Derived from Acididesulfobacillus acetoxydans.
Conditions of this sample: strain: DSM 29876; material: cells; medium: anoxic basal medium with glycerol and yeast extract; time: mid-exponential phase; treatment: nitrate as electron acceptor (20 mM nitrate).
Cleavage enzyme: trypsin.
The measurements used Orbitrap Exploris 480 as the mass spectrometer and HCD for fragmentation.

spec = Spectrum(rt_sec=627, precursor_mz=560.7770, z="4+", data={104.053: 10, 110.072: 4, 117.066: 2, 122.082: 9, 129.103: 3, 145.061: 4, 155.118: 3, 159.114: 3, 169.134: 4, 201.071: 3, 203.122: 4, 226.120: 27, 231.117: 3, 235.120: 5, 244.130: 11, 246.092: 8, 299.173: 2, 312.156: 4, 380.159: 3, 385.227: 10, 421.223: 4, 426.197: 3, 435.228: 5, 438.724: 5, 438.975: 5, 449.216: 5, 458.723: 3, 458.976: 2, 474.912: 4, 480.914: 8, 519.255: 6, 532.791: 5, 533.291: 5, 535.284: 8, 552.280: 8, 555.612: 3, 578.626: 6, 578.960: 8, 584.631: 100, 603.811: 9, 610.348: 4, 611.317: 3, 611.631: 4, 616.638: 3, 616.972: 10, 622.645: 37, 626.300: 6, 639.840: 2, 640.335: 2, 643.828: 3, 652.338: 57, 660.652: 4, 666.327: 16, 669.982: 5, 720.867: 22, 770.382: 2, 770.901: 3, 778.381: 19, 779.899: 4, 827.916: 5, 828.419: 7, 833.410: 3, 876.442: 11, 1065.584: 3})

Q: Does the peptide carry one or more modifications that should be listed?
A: No modifications to list.

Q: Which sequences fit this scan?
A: GSVMNPVDHPHGGGEGRNPIGR (confidence 99%)

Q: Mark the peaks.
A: {"M immonium": 104.053, "H immonium": 110.072, "a2": 117.066, "b2": 145.061, "internal VM-28": 203.122, "b3-18": 226.120, "internal VM": 231.117, "internal HP": 235.120, "b3": 244.130, "internal MN": 246.092, "internal PVD": 312.156, "y7^2": 385.227, "y13^3": 435.228, "internal PVDH": 449.216, "y14^3": 480.914, "y15^3": 519.255, "y11^2": 535.284, "y16^3": 552.280, "y17^3": 584.631, "y12^2": 603.811, "y18^3": 622.645, "y13-17^2": 643.828, "y13^2": 652.338, "y19^3": 666.327, "y14^2": 720.867, "y15^2": 778.381, "y16^2": 827.916, "y16^2 iso1": 828.419, "y17^2": 876.442}

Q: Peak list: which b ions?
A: b2 and b3.